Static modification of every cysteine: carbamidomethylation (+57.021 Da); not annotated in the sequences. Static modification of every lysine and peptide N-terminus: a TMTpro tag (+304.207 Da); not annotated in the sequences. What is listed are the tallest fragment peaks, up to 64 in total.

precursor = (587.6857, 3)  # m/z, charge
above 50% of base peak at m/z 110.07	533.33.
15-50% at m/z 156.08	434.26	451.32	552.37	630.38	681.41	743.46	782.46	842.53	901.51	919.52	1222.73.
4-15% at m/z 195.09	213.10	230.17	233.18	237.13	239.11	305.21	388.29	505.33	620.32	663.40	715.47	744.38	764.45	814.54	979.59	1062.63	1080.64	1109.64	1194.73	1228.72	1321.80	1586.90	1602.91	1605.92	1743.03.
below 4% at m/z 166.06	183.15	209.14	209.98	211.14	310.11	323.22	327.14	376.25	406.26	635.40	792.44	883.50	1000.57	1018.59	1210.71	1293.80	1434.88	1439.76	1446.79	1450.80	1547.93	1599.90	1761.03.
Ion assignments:
  110.07 imm(H)
  183.15 PI-CO internal
  209.14 VH-CO internal
  211.14 PI internal
  237.13 VH internal
  239.11 HT internal
  305.21 intact tag
  406.26 a1+
  434.26 b1+
  451.32 y1+
  505.33 a2+
  533.33 b2+
  552.37 y2+
  630.38 b3+
  663.40 y3-H2O+
  681.41 y3+
  715.47 a4+
  743.46 b4+
  764.45 y4-H2O+
  782.46 y4+
  814.54 a5+
  842.53 b5+
  901.51 y5-H2O+
  919.52 y5+
  979.59 b6+
  1000.57 y6-H2O+
  1018.59 y6+
  1062.63 b7-H2O+
  1080.64 b7+
  1210.71 y8-H2O+
  1228.72 y8+
Suggested sequence: EVPIVHTETK, near certain, 99%
Mods: only the fixed ones
Calculated mass: 1760.0329 Da
Precursor error: +1.3 ppm
Backbone bonds with an ion: 9 of 9
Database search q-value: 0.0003
Residues the ladder does not order: none

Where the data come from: The sample was prepared from Python bivittatus. Sample details: material: heart ventricle tissue; mixed: pooled feeding timepoints (TMT multiplex). Enzyme: trypsin. Mass spectrometer: Q Exactive HF-X. The software merged each recognised isotope cluster into one peak at charge 1.